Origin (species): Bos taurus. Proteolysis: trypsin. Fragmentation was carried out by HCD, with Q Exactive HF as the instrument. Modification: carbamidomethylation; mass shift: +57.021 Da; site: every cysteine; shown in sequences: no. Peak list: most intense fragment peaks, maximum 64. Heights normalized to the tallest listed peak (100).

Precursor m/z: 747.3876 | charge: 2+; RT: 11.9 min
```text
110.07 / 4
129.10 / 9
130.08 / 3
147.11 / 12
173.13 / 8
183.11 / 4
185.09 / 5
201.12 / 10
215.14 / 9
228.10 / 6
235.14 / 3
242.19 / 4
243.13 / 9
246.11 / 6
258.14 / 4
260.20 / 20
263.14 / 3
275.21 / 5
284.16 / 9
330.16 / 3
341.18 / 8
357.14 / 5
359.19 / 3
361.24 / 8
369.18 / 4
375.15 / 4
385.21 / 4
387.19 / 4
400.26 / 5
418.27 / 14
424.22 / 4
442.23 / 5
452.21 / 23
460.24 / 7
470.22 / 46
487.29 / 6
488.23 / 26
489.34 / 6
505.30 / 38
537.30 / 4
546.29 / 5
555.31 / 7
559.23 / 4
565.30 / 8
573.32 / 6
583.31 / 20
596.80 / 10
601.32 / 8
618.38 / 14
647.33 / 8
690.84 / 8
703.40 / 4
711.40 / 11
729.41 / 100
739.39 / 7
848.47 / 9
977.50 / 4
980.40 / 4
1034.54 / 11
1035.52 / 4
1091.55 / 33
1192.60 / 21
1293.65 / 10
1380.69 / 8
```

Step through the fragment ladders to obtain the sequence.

The precursor has m/z 747.3876 and charge 2+, which gives a neutral mass of 1492.761 Da.

The y ions, taken from the C-terminus, build up from water plus a proton (19.018):
y1 147.11: +128.09 = K
y2 275.21: +128.10 = K
y4 489.34: +214.13 = a gap that fits L/I + T (order open)
y5 618.38: +129.04 = E
y7 848.47: +230.09 = a gap that fits E + T, or M + V (order open)
y8 977.50: +129.03 = E
y9 1034.54: +57.04 = G
y10 1091.55: +57.01 = G
y11 1192.60: +101.05 = T
y12 1293.65: +101.05 = T
y13 1380.69: +87.04 = S
How far from the last y ion to MH+? 113.08 = L/I

b fragments, read from the N-terminus, starting with one proton (1.007):
b2 201.12: +200.11 = a gap that fits L/I + S, or T + V (order open)
b(n) 460.24: +259.12 = a gap that fits K + M (order open)

These singly charged ions give only part of the sequence: LSTTGGE(230.09 Da)E(214.13 Da)KK. L stands for leucine or isoleucine, which have the same mass.

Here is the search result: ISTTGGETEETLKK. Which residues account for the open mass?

TE accounts for the 230.09 gap (calc. 230.090).
TL accounts for the 214.13 gap (calc. 214.132).
Its calculated mass is 1492.762 Da, and the precursor gives 1492.761.

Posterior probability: 99%
Annotation: 147.11 -> y1 | 275.21 -> y2 | 489.34 -> y4 | 618.38 -> y5 | 848.47 -> y7 | 977.50 -> y8 | 1034.54 -> y9 | 1091.55 -> y10 | 546.29 -> y10^2+ | 1192.60 -> y11 | 596.80 -> y11^2+ | 1293.65 -> y12 | 647.33 -> y12^2+ | 1380.69 -> y13 | 690.84 -> y13^2+ | 201.12 -> b2 | 460.24 -> b5 | 129.10 -> y1-H2O | 130.08 -> y1-NH3 | 729.41 -> y6-H2O | 183.11 -> b2-H2O | 284.16 -> b3-H2O | 385.21 -> b4-H2O | 442.23 -> b5-H2O | 173.13 -> a2 | 215.14 -> internal TL | 242.19 -> internal LK